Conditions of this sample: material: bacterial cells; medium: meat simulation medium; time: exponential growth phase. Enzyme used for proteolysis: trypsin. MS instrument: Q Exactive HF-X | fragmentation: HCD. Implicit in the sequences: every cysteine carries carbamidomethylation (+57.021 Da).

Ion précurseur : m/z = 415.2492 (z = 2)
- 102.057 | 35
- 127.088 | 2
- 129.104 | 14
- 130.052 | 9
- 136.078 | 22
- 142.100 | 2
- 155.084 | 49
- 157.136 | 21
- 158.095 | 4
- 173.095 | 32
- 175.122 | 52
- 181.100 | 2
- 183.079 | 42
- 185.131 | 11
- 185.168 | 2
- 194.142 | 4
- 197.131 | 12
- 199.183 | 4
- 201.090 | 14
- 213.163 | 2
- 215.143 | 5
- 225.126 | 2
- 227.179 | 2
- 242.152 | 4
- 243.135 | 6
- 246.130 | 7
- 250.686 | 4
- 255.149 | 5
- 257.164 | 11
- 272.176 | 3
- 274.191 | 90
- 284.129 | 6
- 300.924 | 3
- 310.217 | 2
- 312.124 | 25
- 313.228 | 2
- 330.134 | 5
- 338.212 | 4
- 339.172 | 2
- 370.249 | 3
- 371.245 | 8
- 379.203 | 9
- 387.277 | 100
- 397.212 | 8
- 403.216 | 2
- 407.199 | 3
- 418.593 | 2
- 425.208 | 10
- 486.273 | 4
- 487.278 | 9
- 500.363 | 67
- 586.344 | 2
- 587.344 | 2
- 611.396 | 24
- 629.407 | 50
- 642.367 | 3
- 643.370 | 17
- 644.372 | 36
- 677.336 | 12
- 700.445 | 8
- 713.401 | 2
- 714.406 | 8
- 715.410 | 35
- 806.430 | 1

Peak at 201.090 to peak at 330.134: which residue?
Here the gap is 129.044, a match for glutamate (E) with its residue mass of 129.043.

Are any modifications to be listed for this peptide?
No, none.

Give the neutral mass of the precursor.
The expression (m/z − 1.00728) × 2 evaluates to 828.484 Da.

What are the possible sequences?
{"EAELIVR": "99%"}

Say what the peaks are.
y3 387.277; y2 274.191; y4 500.363; y1 175.122; y5 629.407; b2-H2O 183.079; a1 102.057; a2 173.095; b3-H2O 312.124; y5-H2O 611.396; b2 201.090; y2-NH3 257.164; b4-H2O 425.208; y6 700.445; EL internal 243.135; EL-CO internal 215.143; b3 330.134; LI-CO internal 199.183; y4++ 250.686; y1-NH3 158.095; y3-NH3 370.249; IV-CO internal 185.168; LI internal 227.179; IV internal 213.163; EL-H2O internal 225.126
Probably co-isolated: IAGVDVPR/2 at m/z 413.75, with b2 185.131; b3 242.152; y2 272.176; y3 371.245; y4 486.273; y6 642.367; y7 713.401